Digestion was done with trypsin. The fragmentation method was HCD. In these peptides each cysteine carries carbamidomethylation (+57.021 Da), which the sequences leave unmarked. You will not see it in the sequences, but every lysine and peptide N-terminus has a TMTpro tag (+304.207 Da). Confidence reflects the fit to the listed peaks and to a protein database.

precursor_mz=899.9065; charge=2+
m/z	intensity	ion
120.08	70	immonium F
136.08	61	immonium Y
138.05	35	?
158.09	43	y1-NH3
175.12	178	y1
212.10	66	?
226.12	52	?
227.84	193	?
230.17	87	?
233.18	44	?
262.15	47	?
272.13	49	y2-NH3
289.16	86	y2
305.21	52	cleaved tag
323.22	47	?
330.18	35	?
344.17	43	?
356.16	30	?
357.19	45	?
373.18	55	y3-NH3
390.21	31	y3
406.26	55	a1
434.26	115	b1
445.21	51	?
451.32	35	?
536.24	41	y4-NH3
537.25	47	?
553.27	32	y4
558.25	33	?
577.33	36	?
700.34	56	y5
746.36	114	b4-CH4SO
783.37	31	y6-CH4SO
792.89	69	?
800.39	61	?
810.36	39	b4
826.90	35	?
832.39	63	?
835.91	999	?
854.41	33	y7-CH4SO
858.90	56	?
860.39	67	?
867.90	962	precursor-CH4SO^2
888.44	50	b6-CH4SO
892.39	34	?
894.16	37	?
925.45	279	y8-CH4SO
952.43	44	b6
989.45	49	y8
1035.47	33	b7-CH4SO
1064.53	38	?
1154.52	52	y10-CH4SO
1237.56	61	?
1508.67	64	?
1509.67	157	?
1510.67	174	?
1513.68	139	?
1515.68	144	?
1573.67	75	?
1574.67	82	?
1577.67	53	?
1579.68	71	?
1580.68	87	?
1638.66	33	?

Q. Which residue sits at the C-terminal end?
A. Arginine (R)

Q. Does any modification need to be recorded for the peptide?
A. Yes. Modification(s): oxidation on M2 and oxidation on M7.

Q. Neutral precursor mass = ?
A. 1797.798 Da, which is the difference m/z − 1.00728 multiplied by 2.

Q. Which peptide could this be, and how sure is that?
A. EM(+15.99)NDAAM(+15.99)FYTNR
Confidence: confident

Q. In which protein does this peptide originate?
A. Adenylyl cyclase-associated protein 1 (CAP1, Q01518), residues 156 to 167.

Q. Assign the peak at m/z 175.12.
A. The identity of the m/z 175.12 peak is y1: the last residue (R), charge 1+.

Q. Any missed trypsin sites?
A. There are none.

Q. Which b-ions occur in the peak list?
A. b1, b4 and b6.